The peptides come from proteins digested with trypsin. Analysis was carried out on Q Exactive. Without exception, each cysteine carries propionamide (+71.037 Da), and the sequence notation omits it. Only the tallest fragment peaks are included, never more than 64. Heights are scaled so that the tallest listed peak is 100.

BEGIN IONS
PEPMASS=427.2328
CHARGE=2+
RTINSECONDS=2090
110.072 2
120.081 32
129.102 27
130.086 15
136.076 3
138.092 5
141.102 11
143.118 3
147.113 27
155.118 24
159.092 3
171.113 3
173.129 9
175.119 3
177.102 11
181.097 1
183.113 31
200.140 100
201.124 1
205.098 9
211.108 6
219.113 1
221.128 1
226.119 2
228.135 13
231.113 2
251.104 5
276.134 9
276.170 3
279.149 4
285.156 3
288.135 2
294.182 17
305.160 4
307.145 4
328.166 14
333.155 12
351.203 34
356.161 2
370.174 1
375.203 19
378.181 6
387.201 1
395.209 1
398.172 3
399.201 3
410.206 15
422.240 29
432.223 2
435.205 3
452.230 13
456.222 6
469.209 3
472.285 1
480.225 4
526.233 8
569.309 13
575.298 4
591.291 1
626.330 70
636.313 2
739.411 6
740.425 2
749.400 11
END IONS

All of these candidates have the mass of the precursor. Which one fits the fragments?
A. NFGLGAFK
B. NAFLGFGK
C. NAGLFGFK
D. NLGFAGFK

D, NLGFAGFK.

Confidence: 99%
Marked peaks:
- a2, 200.140
- y6, 626.330
- y3, 351.203
- F immonium, 120.081
- y4, 422.240
- y1-H2O, 129.102
- y1, 147.113
- y2, 294.182
- y1-NH3, 130.086
- b2, 228.135
- y5, 569.309
- internal-GFAG, 333.155
- internal-GF-CO, 177.102
- internal-GF, 205.098
- internal-GFA, 276.134
- y7, 739.411
- b2-NH3, 211.108
- y2-H2O, 276.170
- b3, 285.156
- internal-LG-CO, 143.118
- internal-LG, 171.113
- b4, 432.223
- internal-FA, 219.113